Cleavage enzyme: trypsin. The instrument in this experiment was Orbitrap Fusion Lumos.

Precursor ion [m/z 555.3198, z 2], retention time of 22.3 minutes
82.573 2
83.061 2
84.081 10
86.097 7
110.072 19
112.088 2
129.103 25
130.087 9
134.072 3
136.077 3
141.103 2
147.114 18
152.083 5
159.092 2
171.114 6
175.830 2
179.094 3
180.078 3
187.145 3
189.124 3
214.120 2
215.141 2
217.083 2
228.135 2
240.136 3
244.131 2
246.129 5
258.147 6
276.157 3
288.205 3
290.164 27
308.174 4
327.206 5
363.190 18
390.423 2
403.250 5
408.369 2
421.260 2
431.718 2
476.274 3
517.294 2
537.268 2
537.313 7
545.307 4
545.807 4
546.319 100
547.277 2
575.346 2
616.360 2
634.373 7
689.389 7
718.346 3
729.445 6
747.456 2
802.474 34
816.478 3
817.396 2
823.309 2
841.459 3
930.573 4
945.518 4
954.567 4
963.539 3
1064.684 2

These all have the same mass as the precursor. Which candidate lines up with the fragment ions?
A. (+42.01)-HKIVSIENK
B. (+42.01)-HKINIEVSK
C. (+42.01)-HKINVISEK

Answer C: (+42.01)-HKINVISEK.

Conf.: strong, 85%
Marked peaks:
* 546.32 = precursor-H2O++
* 802.47 = y7+
* 290.16 = b2-H2O+
* 129.10 = y1-H2O+
* 110.07 = immonium H
* 147.11 = y1+
* 363.19 = y3+
* 84.08 = immonium K-NH3
* 130.09 = y1-NH3+
* 86.10 = immonium L/I
* 634.37 = b5+
* 689.39 = y6+
* 729.45 = b6-H2O+
* 258.15 = y2-H2O+
* 152.08 = a1+
* 327.21 = internal INV
* 403.25 = b3-H2O+
* 930.57 = y8+
* 308.17 = b2+
* 945.52 = b8-H2O+
* 476.27 = y4+
* 816.48 = b7-H2O+
* 963.54 = b8+
* 276.16 = y2+
* 180.08 = b1+
* 747.46 = b6+
* 575.35 = y5+
* 228.14 = internal IN
* 517.29 = b4-H2O+
* 217.08 = internal SE
* 214.12 = internal NV
* 421.26 = b3+
* 616.36 = b5-H2O+